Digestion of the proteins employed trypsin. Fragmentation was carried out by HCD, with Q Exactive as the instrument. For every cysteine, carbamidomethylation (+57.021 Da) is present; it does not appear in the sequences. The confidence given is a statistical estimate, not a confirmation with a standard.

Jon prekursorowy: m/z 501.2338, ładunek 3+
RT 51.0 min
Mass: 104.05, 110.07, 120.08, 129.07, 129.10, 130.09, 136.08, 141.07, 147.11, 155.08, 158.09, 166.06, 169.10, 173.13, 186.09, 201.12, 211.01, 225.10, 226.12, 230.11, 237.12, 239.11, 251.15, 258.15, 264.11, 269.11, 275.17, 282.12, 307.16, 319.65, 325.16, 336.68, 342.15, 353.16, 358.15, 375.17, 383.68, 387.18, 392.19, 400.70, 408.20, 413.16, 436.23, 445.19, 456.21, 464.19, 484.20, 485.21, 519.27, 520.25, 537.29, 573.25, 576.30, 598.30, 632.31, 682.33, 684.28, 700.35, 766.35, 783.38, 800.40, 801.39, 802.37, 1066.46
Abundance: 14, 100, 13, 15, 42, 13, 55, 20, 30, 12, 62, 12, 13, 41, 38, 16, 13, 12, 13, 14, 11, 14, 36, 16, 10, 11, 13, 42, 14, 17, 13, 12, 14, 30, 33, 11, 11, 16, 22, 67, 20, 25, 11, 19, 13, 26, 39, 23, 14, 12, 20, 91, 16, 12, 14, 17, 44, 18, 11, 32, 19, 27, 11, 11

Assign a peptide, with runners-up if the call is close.
NAIHTYTQAGSHMA, probability 99%

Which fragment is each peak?
104.05 is imm. M; 110.07 is imm. H; 129.07 is internal AG; 136.08 is imm. Y; 158.09 is a2; 186.09 is b2; 225.10 is internal SH; 230.11 is internal TQ; 239.11 is internal HT; 251.15 is internal IH; 264.11 is internal GSH-H2O; 269.11 is internal HM; 282.12 is internal GSH; 342.15 is y7-H2O^2; 353.16 is internal AGSH; 358.15 is y3; 392.19 is b7-H2O^2; 413.16 is internal GSHM; 436.23 is b4; 445.19 is y4; 484.20 is y5-H2O; 519.27 is b5-H2O; 520.25 is b5-NH3; 537.29 is b5; 573.25 is y6; 632.31 is b12-H2O^2; 682.33 is b6-H2O; 684.28 is y7-NH3; 700.35 is b6; 783.38 is b7-H2O; 801.39 is b7; 1066.46 is y10

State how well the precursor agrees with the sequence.
With a calculated m/z of 501.2333, the error comes to +1.1 ppm.

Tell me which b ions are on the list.
b2, b4, b5, b6 and b7.

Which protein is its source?
Catalase (Cat, P24270), residues 507 to 520.

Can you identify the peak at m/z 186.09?
m/z 186.09 is assigned as b2, that is, the first 2 residues (NA), charge 1+.